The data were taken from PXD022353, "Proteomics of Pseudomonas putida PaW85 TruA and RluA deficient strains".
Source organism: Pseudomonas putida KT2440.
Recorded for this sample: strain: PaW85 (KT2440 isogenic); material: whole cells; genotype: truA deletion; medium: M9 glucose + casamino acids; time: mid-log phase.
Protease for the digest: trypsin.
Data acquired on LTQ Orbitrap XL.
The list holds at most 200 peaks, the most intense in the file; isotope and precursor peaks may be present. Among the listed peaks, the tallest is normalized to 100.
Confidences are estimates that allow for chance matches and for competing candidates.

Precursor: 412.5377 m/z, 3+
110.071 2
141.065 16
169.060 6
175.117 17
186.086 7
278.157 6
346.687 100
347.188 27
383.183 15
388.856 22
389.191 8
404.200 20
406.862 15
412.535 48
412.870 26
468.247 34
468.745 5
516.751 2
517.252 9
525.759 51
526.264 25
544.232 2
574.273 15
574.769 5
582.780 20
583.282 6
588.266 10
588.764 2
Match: ANDKDHHSRR (99%)
PTMs: none | Molecular formula: C48H78N22O17 | Calculated monoisotopic mass: 1234.5915 Da | Precursor error: -0.2 ppm | Matched intensity: 90% | Backbone bonds with an ion: 7 of 9 | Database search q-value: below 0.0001 | Protein's organism: Pseudomonas putida
Identified fragments: 110.071: imm. H | 169.060: b2-NH3 | 175.117: y1 | 186.086: b2 | 278.157: y4 2+ | 346.687: y5 2+ | 347.188: y5 2+ M+1 | 388.856: y9 3+ | 389.191: y9 3+ M+1 | 404.200: y6 2+ | 406.862: parent-NH3 3+ | 412.535: parent 3+ | 412.870: parent 3+ M+1 | 468.247: y7 2+ | 468.745: y7 2+ M+1 | 516.751: y8-H2O 2+ | 525.759: y8 2+ | 526.264: y8 2+ M+1 | 544.232: b5 | 574.273: y9-NH3 2+ | 574.769: y9-NH3 2+ M+1 | 582.780: y9 2+ | 583.282: y9 2+ M+1